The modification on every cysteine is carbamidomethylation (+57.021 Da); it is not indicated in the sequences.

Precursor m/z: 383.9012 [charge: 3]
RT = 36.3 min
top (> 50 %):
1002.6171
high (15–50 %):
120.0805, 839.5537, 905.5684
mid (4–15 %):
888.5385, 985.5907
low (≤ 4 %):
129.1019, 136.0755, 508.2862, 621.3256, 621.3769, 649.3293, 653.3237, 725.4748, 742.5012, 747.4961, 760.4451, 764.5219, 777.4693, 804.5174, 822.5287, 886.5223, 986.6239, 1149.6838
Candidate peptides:
  FPKRILRGY: secure
Formula: C55H88N16O11
Monoisotopic mass: 1148.6818 Da
Matched intensity: 79%
Bond coverage: 5 of 8
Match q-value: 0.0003
Protein match: Zinc finger protein 195 (ZNF195, O14628)
Location: 167-175
Observed mass: 1148.682 Da
Explained peaks: 508.29 is y4; 621.38 is y5; 777.47 is y6; 905.57 is y7; 1002.62 is y8; 760.45 is y6-NH3; 888.54 is y7-NH3; 985.59 is y8-NH3; 1149.68 is p; 764.52 is int(PKRILR); 120.08 is imm. F; 136.08 is imm. Y

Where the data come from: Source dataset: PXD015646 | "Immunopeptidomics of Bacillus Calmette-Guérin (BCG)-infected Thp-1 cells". Recorded for this sample: organism: Homo sapiens infected with Mycobacterium bovis BCG; strain: THP-1; material: macrophage-like cells (PMA-differentiated); treatment: infection with BCG-GFP; extract: HLA class I-bound peptides (W6/32 immunoprecipitation); fraction: pooled odd HPLC fractions. The peptides went into the measurement without being digested by a protease. The mass spectrometer was Orbitrap Fusion Lumos.